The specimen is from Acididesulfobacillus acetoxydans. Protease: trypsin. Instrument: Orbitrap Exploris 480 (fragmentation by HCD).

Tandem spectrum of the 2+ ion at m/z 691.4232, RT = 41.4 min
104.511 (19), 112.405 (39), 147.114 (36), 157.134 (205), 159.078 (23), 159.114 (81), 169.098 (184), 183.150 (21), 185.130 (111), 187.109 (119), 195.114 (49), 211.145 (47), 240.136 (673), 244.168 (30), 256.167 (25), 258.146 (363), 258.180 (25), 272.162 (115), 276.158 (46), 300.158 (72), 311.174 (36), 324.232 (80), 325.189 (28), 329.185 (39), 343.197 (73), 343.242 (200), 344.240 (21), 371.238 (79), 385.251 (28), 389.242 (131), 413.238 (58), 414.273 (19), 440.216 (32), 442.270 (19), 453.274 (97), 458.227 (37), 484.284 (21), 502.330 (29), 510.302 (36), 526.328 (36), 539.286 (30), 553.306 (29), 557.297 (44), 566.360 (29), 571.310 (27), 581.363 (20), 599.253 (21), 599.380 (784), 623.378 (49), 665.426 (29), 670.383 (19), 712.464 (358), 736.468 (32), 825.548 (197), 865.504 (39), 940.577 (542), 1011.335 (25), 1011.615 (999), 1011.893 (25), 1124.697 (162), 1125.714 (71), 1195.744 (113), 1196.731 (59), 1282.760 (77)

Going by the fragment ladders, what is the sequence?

The uncharged mass of the precursor at m/z 691.4232 (2+) is 1380.832 Da.

Beginning at water plus a proton (19.018), read the y ions from the C-terminus:
y1 147.114: +128.096 = K
y2 276.158: +129.044 = E
y3 389.242: +113.084 = L/I
y4 502.330: +113.088 = L/I
y5 599.380: +97.050 = P
y6 712.464: +113.084 = L/I
y7 825.548: +113.084 = L/I
y8 940.577: +115.029 = D
y9 1011.615: +71.038 = A
y10 1124.697: +113.082 = L/I
y11 1195.744: +71.047 = A
y12 1282.760: +87.016 = S
From the last y ion to the intact peptide (MH+): 99.08 = V

From the N-terminus, the b series, with one proton (1.007) as its origin:
b2 187.109: +186.102 = a gap, perhaps S + V
b3 258.146: +71.037 = A
b5 442.270: +184.124 = a gap, perhaps A + L/I
b6 557.297: +115.027 = D
b7 670.383: +113.086 = L/I

VSAIADILPILEK is the matched peptide, and its calculated mass is 1380.823 Da. Note that the steps do not separate L from I.

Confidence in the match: confident, 99%
Explained peaks: y1 at 147.114; internal AI-CO at 157.134; internal SA at 159.078; a2 at 159.114; b2-H2O at 169.098; internal LP-CO at 183.150; internal AI at 185.130; b2 at 187.109; internal LP at 211.145; b3-H2O at 240.136; internal AIA at 256.167; b3 at 258.146; internal SAI at 272.162; y2 at 276.158; internal IAD at 300.158; internal ILP at 324.232; internal SAIA at 343.197; y3 at 389.242; a5 at 414.273; b5 at 442.270; internal PILE at 453.274; y4 at 502.330; b6-H2O at 539.286; b6 at 557.297; y5-H2O at 581.363; y5 at 599.380; b7 at 670.383; y6 at 712.464; y7 at 825.548; y8 at 940.577; y9 at 1011.615; y10 at 1124.697; y11 at 1195.744; y12 at 1282.760